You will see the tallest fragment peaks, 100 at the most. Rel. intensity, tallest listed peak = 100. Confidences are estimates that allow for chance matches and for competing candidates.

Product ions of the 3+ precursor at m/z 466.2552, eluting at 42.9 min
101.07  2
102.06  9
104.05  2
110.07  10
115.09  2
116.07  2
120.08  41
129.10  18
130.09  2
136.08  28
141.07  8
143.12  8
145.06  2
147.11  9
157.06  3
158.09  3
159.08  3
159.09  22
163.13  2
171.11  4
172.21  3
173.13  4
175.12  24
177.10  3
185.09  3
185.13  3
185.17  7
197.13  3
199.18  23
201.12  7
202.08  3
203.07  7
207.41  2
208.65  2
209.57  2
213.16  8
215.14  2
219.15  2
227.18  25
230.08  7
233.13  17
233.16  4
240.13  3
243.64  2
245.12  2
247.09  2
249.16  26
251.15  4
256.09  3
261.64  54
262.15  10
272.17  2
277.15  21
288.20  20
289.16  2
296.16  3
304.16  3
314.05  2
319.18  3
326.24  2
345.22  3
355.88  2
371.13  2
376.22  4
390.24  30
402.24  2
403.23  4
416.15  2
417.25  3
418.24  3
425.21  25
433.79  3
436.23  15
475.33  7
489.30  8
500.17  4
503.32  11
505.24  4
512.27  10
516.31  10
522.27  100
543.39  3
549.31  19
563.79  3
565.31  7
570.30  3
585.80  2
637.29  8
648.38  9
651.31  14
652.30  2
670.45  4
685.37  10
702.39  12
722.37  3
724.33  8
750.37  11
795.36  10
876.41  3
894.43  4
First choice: ILYIVASDPYSR 99%
Molecular formula: C65H101N15O19
From protein: E3 ubiquitin-protein ligase HECTD1 (HECTD1, Q9ULT8)
Location: 2006-2017
Measured neutral mass: 1395.744 Da
Stretches of unproven order: Y10-S11
Peak annotations: y1 175.12; y3 425.21; y4 522.27; y4++ 261.64; y5 637.29; y6 724.33; y7 795.36; y8 894.43; y10++ 585.80; b2 227.18; b3 390.24; b4 503.32; y1-NH3 158.09; y2-NH3 245.12; y4-NH3 505.24; a2 199.18; a4 475.33; VA-CO internal 143.12; VA internal 171.11; IV-CO internal 185.17; SD internal 203.07; IV internal 213.16; LY-CO internal 249.16; LY internal 277.15; YIV internal 376.22; LYIV internal 489.30; imm(Y) 136.08

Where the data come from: Organism: Homo sapiens. Digestion was done with trypsin. Precursor fragmentation: HCD.